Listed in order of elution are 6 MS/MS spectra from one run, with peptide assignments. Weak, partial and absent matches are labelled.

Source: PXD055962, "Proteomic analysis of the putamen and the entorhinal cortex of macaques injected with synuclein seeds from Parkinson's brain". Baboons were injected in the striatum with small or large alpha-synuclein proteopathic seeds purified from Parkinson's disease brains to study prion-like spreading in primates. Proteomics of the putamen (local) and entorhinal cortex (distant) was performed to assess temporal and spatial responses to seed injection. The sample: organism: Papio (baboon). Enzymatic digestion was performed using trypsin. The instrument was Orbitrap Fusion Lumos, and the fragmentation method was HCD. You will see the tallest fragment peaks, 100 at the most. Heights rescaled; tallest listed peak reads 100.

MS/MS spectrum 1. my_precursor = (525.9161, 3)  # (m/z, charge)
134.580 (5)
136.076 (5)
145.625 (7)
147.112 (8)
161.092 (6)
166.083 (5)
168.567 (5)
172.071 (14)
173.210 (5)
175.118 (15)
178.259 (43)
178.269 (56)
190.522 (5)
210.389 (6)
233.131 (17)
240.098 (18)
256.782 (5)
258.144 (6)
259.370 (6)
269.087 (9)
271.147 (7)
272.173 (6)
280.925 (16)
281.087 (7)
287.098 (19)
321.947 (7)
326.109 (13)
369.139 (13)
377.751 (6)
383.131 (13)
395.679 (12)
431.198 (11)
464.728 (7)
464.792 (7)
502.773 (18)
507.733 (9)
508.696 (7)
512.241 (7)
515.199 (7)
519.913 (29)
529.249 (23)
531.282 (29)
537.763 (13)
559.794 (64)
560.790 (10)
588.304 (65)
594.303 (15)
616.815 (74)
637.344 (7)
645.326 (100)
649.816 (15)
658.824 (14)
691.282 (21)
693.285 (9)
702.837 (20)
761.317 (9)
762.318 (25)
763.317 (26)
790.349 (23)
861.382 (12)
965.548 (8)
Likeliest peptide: GGGDGGGGGGGRPNPGPPR (0.99)
Monoisotopic mass: 1574.7298 Da
From protein: APC membrane recruitment protein 2 (AMER2, A0A096N0C8)
Observed mass: 1574.726 Da
Order not fixed by the main ion series: G10-P13, N14-P17
Peak labels: 172.07 = b3, 175.12 = y1, 269.09 = b4-H2O, 272.17 = y2, 287.10 = b4, 326.11 = b5-H2O, 383.13 = b6-H2O, 502.77 = y10++, 519.91 = parent-H2O+++, 531.28 = y11++, 559.79 = y12++, 588.30 = y13++, 616.82 = y14++, 637.34 = y6, 645.33 = y15++, 702.84 = y16++

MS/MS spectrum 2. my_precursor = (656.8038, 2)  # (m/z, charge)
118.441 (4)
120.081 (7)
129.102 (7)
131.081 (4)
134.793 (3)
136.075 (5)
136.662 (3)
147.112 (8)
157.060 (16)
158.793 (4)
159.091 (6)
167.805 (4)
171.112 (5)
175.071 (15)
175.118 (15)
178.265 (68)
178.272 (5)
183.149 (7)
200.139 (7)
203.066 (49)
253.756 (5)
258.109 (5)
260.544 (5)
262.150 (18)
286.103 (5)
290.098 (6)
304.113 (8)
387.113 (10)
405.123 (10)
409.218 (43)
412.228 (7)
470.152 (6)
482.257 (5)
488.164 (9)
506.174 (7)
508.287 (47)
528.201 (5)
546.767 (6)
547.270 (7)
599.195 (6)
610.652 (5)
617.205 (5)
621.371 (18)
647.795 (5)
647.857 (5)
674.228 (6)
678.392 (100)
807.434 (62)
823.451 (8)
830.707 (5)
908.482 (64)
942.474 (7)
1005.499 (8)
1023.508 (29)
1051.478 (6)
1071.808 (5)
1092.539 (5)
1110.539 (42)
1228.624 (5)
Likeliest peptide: SDSDTEGLVFSR (0.99)
Monoisotopic mass: 1311.5943 Da
From protein: Erythrocyte membrane protein band 4.1 like 1 (EPB41L1, A0A2I3M5V1)
Observed mass: 1311.593 Da
Order not fixed by the main ion series: S1-D2
Peak labels: 120.08 = immonium F, 171.11 = internal GL, 175.07 = a2, 175.12 = y1, 203.07 = b2, 262.15 = y2, 286.10 = internal SDT-H2O, 290.10 = b3, 304.11 = internal SDT, 387.11 = b4-H2O, 405.12 = b4, 409.22 = y3, 488.16 = b5-H2O, 506.17 = b5, 508.29 = y4, 546.77 = y10-H2O++, 547.27 = y10-H2O++ isotope, 617.21 = b6-H2O, 621.37 = y5, 647.80 = parent-H2O++, 674.23 = b7-H2O, 678.39 = y6, 807.43 = y7, 908.48 = y8, 1005.50 = y9-H2O, 1023.51 = y9, 1092.54 = y10-H2O, 1110.54 = y10

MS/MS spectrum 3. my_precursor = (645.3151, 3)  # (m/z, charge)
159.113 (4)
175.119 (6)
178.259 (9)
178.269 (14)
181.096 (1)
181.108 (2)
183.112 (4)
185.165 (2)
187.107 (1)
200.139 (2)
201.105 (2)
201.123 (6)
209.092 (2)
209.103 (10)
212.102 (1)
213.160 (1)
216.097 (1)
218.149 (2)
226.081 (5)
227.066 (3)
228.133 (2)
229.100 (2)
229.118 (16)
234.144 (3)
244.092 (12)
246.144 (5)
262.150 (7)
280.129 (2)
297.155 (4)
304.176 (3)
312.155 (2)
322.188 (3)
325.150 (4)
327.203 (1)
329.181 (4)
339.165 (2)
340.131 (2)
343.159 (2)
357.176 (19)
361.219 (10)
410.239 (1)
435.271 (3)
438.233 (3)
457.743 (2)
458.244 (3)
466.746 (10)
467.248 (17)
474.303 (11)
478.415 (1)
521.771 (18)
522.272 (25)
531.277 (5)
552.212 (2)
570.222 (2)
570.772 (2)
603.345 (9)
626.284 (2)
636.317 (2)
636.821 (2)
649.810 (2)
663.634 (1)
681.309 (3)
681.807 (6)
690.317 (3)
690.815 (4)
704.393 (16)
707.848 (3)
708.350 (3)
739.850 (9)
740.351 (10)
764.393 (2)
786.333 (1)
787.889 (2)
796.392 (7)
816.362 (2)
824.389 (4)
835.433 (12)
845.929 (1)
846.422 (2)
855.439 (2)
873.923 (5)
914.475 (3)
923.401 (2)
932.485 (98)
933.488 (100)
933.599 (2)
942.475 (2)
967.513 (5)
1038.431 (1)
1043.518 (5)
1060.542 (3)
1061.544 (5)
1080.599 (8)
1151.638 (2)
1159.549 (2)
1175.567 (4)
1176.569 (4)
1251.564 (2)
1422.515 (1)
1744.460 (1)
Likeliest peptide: ENVLVQTLNHEM[Oxidation]YEAK (0.90)
Monoisotopic mass: 1932.9251 Da
From protein: Amine oxidase (MAOB, A0A096P0S6)
Observed mass: 1932.923 Da
Order not fixed by the main ion series: E1-N2, T7-N9, E11-E14, A15-K16
Peak labels: 200.14 = y2-H2O, 201.12 = y2-NH3, 216.10 = a2, 218.15 = y2, 226.08 = b2-H2O, 227.07 = b2-NH3, 244.09 = b2, 325.15 = b3-H2O, 329.18 = y3-H2O, 343.16 = b3, 438.23 = b4-H2O, 626.28 = y10++, 681.31 = y11-H2O++, 681.81 = y11-NH3++, 690.32 = y11++, 690.82 = y11++ isotope, 707.85 = y12-CH4SO++, 708.35 = y12-CH4SO++ isotope, 739.85 = y12++, 740.35 = y12++ isotope, 764.39 = y13-CH4SO++, 786.33 = y6, 796.39 = y13++, 845.93 = y14++, 923.40 = y7, 1251.56 = y10
Another precursor seems to contribute: LDQPMTEIVSR (2+), giving 175.12 = y1, 229.12 = b2, 262.15 = y2, 357.18 = b3, 361.22 = y3, 474.30 = y4, 603.35 = y5, 704.39 = y6, 835.43 = y7, 932.49 = y8, 1060.54 = y9, 1175.57 = y10

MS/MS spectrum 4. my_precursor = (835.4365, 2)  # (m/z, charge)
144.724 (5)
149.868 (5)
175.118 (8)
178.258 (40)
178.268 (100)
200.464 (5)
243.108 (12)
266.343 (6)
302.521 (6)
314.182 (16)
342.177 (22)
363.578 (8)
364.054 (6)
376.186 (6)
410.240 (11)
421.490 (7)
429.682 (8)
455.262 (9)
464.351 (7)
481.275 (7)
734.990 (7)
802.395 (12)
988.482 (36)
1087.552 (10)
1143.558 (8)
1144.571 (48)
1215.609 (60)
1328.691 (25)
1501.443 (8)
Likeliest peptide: GANVIAGVWLEEAGQR (0.99)
Monoisotopic mass: 1668.8584 Da
From protein: Plectin (PLEC, A0A8I5N612)
Observed mass: 1668.858 Da
Order not fixed by the main ion series: G1-N3, W9-Q15
Peak labels: 175.12 = y1, 243.11 = b3, 314.18 = a4, 342.18 = b4, 455.26 = b5, 988.48 = y8, 1087.55 = y9, 1144.57 = y10, 1215.61 = y11, 1328.69 = y12

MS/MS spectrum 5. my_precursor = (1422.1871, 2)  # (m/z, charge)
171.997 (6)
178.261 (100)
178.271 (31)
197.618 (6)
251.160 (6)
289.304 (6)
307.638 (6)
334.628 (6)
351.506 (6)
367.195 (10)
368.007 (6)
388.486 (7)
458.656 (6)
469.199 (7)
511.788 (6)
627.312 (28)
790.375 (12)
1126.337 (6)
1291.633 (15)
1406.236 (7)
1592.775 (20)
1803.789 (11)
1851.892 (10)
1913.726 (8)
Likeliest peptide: IGNVEYFGLGNSPGFPLQYYPYYGK (0.60)
Observed mass: 2842.360 Da
Peak labels: 367.20 = y3, 627.31 = y5, 790.38 = y6, 1291.63 = y10, 1592.78 = y13

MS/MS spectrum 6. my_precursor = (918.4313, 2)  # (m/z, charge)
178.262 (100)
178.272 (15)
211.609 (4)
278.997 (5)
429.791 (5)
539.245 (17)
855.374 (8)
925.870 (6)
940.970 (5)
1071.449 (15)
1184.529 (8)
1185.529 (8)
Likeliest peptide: [Gln->pyro-Glu]-QALQDLLSEYMNNTGR (0.90)
Monoisotopic mass: 1834.8520 Da
From protein: Catenin alpha-2 (CTNNA2, A0A2I3M703)
Observed mass: 1834.848 Da
Order not fixed by the main ion series: Q1-D5, S8-E9, Y10-R16
Peak labels: 539.25 = b5, 855.37 = y7, 1071.45 = y9, 1184.53 = y10, 1185.53 = y10 isotope